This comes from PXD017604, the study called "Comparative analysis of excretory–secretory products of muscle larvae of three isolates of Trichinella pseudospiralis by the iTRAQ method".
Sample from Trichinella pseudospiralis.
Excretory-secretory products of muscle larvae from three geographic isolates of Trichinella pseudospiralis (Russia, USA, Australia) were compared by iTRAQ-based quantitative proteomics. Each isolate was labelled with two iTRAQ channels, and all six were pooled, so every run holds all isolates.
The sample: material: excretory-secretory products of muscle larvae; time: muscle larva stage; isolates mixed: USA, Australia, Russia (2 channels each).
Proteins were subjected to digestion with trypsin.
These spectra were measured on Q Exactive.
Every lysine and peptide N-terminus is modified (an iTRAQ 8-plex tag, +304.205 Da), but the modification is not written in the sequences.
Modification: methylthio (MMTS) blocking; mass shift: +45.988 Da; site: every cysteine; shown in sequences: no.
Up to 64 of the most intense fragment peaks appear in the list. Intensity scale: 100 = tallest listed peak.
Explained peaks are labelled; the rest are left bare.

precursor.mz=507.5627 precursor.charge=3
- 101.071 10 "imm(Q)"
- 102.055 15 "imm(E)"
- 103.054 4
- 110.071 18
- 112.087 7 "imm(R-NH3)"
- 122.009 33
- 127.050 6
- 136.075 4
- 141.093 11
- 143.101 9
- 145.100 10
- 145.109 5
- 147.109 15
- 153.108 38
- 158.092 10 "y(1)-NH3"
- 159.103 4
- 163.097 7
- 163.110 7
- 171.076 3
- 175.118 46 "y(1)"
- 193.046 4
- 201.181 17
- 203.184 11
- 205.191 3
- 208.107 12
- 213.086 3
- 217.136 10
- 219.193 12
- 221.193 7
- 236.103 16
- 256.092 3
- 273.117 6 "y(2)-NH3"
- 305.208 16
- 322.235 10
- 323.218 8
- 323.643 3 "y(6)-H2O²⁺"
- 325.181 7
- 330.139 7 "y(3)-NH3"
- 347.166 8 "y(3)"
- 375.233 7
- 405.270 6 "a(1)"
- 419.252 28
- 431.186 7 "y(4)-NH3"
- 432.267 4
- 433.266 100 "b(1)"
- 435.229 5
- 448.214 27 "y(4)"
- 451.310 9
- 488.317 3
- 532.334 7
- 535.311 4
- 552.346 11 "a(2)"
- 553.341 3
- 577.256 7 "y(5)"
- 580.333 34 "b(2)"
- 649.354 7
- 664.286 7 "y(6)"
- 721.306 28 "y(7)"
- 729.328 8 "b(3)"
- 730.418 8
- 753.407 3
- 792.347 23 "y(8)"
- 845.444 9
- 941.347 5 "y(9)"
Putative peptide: QFCAGSETGDR - confident, 99%
Molecular formula: C54[13C]7H97N18[15N]O22S2; Monoisotopic mass: 1519.6702 Da; Matched intensity: 48%; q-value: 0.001; Species: Trichinella pseudospiralis; Observed mass: 1519.666 Da; Order not fixed by the main ion series: G9-D10